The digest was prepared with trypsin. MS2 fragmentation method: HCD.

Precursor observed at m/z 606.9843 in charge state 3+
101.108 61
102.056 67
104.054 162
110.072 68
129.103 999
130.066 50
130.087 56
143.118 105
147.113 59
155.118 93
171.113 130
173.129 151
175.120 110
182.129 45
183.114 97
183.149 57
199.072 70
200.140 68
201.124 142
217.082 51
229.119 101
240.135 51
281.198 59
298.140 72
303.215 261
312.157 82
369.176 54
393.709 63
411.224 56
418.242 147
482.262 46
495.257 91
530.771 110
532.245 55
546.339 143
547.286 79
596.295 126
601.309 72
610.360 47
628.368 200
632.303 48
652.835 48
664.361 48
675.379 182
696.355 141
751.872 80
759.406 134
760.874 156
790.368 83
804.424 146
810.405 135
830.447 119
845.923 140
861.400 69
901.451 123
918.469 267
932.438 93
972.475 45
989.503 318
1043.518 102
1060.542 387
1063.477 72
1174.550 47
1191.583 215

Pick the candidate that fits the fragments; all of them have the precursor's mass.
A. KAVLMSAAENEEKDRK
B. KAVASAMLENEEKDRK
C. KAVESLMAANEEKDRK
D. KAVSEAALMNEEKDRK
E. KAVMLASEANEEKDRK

Final answer: C, KAVESLMAANEEKDRK. Matched b and y ions stand at 11 for A, 11 for B, 22 for C, 12 for D and 14 for E.

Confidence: almost certain, 99%
Fragment annotation:
147.11	y1
303.22	y2
418.24	y3
546.34	y4
675.38	y5
804.42	y6
918.47	y7
989.50	y8
495.26	y8^2+
1060.54	y9
530.77	y9^2+
1191.58	y10
596.30	y10^2+
652.84	y11^2+
696.36	y12^2+
760.87	y13^2+
810.41	y14^2+
845.92	y15^2+
200.14	b2
628.37	b6
759.41	b7
830.45	b8
129.10	y1-18
130.09	y1-17
393.71	y6-18^2+
972.48	y8-17
1043.52	y9-17
1174.55	y10-17
751.87	y13-18^2+
182.13	b2-18
183.11	b2-17
281.20	b3-18
411.22	b4-17
610.36	b6-18
101.11	a1
601.31	parent-17^3+
143.12	AV-28 internal
171.11	AV internal
173.13	SL-28 internal
199.07	ES-18 internal
201.12	SL internal
217.08	ES internal
229.12	VE internal
102.06	imm(E)
104.05	imm(M)